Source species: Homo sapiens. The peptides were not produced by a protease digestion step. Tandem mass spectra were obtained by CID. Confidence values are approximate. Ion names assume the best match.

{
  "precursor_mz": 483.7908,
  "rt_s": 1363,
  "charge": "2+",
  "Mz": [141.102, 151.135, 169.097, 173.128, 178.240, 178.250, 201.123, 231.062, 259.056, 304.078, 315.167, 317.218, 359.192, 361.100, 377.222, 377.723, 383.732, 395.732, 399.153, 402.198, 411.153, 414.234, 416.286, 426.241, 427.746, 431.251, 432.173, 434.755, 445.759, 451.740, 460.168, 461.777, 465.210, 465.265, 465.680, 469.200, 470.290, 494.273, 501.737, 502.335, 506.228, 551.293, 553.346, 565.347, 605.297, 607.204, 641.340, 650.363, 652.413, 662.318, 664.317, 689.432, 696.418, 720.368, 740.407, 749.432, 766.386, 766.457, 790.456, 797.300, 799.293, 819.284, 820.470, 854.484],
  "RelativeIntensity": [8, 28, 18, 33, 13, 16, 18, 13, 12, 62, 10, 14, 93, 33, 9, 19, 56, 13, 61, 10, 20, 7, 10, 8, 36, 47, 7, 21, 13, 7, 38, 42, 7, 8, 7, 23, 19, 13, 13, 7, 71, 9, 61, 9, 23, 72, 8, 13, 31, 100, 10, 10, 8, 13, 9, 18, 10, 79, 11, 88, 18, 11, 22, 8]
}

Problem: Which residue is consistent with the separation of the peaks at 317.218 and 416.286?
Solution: Gap 99.068: valine (V), residue mass 99.068.

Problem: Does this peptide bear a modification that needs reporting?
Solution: Nope.

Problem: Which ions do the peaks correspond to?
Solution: y3 +VAK at 317.22, y4 +V at 416.29, y5 +H at 553.35, y6 +V at 652.41, y7 +N at 766.46, y7 2+ at 383.73, b2 +SL at 201.12, b3 +N at 315.17, b4 +V at 414.23, b5 +H at 551.29, b6 +V at 650.36, b7 +V at 749.43, b8 +A at 820.47, a2 at 173.13

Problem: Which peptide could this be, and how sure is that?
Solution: SLNVHVVAK
P(correct): 0.99
Other possibilities: none found

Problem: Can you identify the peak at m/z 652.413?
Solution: Peak at m/z 652.413, assigned y6: the last 6 residues (VHVVAK), charge 1+.

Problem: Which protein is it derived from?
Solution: tRNA (cytosine(38)-C(5))-methyltransferase (TRDMT1, O14717), residues 376 to 384.

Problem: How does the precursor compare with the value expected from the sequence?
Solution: A theoretical m/z of 483.7902 puts the error at +1.3 ppm.